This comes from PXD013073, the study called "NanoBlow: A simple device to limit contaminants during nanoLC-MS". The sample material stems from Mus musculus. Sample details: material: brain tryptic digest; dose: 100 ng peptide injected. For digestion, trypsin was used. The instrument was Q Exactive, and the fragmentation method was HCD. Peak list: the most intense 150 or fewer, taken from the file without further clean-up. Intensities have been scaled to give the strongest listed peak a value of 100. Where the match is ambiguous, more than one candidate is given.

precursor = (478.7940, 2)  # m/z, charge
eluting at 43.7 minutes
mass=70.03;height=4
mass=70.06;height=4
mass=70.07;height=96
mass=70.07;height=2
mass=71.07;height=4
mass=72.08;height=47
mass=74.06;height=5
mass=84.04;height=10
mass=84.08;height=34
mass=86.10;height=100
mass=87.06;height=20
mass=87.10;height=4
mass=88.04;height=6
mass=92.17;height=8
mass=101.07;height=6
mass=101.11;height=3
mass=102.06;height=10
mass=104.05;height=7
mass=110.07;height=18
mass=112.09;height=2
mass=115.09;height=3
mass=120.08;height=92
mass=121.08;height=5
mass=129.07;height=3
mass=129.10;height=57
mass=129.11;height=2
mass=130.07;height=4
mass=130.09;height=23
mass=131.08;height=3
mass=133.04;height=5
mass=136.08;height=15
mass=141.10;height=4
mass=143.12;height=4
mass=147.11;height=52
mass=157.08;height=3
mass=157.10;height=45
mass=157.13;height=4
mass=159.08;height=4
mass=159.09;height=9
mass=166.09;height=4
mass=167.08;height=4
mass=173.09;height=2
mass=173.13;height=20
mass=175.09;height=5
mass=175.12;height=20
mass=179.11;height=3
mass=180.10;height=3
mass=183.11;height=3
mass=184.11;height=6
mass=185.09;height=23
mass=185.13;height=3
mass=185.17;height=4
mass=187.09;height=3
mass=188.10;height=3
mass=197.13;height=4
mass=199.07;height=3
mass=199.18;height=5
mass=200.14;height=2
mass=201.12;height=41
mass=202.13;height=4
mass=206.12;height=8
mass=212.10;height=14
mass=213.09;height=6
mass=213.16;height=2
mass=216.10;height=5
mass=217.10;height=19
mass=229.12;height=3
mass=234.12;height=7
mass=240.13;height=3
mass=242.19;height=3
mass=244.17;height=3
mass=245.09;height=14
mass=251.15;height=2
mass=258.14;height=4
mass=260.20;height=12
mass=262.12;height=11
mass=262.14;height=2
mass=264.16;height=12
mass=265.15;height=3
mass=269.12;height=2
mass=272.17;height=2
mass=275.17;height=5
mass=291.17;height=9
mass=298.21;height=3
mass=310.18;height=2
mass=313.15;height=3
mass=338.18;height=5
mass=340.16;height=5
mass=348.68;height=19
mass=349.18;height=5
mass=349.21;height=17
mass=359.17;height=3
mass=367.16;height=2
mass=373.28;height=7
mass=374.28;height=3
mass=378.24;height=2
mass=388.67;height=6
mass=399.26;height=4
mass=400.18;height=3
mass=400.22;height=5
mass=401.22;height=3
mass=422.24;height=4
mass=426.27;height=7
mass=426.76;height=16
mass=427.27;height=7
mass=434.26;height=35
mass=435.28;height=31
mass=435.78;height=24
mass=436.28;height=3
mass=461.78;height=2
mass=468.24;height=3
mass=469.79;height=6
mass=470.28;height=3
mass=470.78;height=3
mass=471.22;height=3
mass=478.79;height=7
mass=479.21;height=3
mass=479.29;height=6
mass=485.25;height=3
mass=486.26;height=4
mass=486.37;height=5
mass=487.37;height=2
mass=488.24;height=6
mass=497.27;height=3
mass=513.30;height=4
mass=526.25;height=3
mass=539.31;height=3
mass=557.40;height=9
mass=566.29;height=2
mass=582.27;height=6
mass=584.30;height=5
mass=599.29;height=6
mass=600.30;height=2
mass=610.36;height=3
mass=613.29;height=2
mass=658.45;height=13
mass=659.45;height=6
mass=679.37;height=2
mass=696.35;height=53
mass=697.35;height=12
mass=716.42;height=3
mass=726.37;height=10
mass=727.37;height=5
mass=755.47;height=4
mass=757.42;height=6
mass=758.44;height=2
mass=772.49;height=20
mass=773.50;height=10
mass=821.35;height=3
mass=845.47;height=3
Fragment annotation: 70.07: P immonium; 71.07: P immonium isotope; 74.06: T immonium; 84.08: K-NH3 immonium; 86.10: L/I immonium; 87.06: N immonium; 87.10: L/I immonium isotope; 101.11: K immonium; 129.10: y1-H2O; 130.09: y1-NH3; 147.11: y1; 157.10: a2; 167.08: b2-H2O; 185.09: b2; 242.19: y2-H2O; 260.20: y2; 298.21: internal AIL; 313.15: internal PNT; 373.28: y3; 374.28: y3 isotope; 378.24: y7-NH3++; 399.26: internal TAIL; 400.18: b4; 400.22: internal NTAI; 426.27: y8-H2O++; 426.76: y8-NH3++; 427.27: y8-NH3++ isotope; 435.28: y8++; 435.78: y8++ isotope; 436.28: y8++ 2nd isotope; 469.79: precursor-H2O++; 470.28: precursor-H2O++ isotope; 470.78: precursor-H2O++ 2nd isotope; 471.22: b5; 478.79: precursor++; 486.37: y4; 487.37: y4 isotope; 497.27: internal PNTAI; 557.40: y5; 566.29: b6-H2O; 584.30: b6; 610.36: internal PNTAIL; 658.45: y6; 659.45: y6 isotope; 679.37: b7-H2O; 755.47: y7-NH3; 772.49: y7; 773.50: y7 isotope
Hits:
1. SPNTAILIK (prob. 99%)
Modified residues: none; Molecular formula: C43H77N11O13; Calculated mass: 955.5702 Da; Share of listed intensity explained: 46%; Cleavages seen: 8 of 8; Protein: SRC kinase signaling inhibitor 1 (Srcin1, Q9QWI6); Location: 293-301; Protein's organism: Mus musculus; Stretches of unproven order: none